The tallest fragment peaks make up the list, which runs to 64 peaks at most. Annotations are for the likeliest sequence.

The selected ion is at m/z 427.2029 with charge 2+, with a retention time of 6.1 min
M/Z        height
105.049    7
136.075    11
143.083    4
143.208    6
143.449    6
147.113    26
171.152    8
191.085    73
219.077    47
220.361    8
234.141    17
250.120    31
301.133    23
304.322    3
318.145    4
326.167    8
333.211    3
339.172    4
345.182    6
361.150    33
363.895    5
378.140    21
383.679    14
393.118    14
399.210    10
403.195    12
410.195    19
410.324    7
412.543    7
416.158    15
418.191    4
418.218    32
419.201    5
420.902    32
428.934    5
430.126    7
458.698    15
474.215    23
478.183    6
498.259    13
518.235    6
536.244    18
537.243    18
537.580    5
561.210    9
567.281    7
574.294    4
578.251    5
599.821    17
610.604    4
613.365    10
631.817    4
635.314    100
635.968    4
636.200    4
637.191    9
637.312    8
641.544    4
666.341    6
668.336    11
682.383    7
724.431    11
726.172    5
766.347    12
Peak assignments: 147.11: y1, 536.24: y4, 635.31: y5, 766.35: y6, 383.68: y6++, 219.08: b2, 318.15: b3, 518.24: y4-H2O, 561.21: b5-H2O, 191.09: a2, 418.19: p-H2O++, 361.15: internal-VC[+57.0215]T
Sequence: SMVC[+57.0215]TQK
Estimated confidence: 90%
Modifications: carbamidomethylation on C4; Calculated mass: 852.3834 Da; Error: +9.2 ppm; Intensity explained: 39%; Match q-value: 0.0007; Source protein: DNA repair protein RAD50 (RAD50, Q92878); Location: 99-105; Neutral mass: 852.391 Da

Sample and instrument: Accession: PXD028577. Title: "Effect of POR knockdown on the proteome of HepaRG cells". This one is from Homo sapiens. Recorded for this sample: strain: HepaRG; material: differentiated HepaRG cells. The protease here was trypsin. Instrument used: 6550 iFunnel Q-TOF LC/MS.